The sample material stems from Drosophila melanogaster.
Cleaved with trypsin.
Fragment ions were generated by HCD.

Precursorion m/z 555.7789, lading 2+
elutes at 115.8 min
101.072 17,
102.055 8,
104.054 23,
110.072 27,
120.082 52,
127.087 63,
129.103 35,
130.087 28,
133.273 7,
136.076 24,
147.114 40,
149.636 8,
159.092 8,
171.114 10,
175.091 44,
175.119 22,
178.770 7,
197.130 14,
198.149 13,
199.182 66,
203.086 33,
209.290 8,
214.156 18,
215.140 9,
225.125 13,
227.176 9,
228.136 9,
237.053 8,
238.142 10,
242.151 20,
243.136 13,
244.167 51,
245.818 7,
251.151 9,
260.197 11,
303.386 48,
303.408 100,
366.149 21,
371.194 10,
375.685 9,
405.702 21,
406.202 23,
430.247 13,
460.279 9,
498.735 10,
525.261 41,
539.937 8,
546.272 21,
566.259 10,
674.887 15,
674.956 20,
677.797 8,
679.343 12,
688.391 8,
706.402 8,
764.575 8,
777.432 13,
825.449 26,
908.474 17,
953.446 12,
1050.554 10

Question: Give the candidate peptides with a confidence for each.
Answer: AMMAYIWPK [very high]

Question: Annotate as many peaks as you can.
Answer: 104.054 M immonium, 129.103 y1-H2O, 130.087 y1-NH3, 136.076 Y immonium, 147.114 y1, 159.092 W immonium, 175.091 a2, 203.086 b2, 244.167 y2, 366.149 internal MAY, 430.247 y3, 706.402 y5, 777.432 y6, 908.474 y7

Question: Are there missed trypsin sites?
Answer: There are none.

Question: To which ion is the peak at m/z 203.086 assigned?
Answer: The signal at m/z 203.086 corresponds to b2, namely the first 2 residues (AM), charge 1+.